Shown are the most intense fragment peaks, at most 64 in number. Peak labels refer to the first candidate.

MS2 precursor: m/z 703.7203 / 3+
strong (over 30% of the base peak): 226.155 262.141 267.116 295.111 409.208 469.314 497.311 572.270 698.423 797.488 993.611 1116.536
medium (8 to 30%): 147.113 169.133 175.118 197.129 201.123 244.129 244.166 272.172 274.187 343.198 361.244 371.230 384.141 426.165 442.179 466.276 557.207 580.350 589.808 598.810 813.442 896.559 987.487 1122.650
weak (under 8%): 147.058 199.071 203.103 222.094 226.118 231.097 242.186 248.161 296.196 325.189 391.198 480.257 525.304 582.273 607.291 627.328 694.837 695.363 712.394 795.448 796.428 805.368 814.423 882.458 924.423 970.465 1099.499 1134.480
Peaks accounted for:
147.113	y1 +K
244.166	y2 +P
469.314	y4 +PK
698.423	y6 +TQ
797.488	y7 +V
896.559	y8 +V
993.611	y9 +P
497.311	y9 2+
1122.650	y10 +E
242.186	b2 +IK
371.230	b3 +E
712.394	b6 +LNN
813.442	b7 +T
987.487	b8 +C[Propionamide]
1116.536	b9 +E
607.291	b10 2+ +P
226.155	y2-H2O
580.350	b5-H2O
695.363	b6-NH3
796.428	b7-NH3
970.465	b8-NH3
1099.499	b9-NH3
296.196	internal-PVV
525.304	internal-PVVTQ
Candidate sequences:
* IKELNNTC[Propionamide]EPVVTQPKPK | very likely, 90%
PTMs: propionamide on C8
Formula: C92H157N25O29S
Monoisotopic mass: 2108.1300 Da
Error: +4.3 ppm
Bonds covered: 12 of 17
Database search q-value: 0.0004
Source protein: Heat shock protein 105 kDa (HSPH1, Q92598)
Location: 789-806
Protein's organism: Homo sapiens
Neutral mass: 2108.139 Da

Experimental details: Species: Homo sapiens. Experimental condition: material: anti-Flag immunoprecipitate from whole-cell lysate; extract: Flag affinity pull-down, SDS-PAGE gel bands. Cleaved with trypsin. Fragmentation by HCD; spectra measured on Q Exactive HF.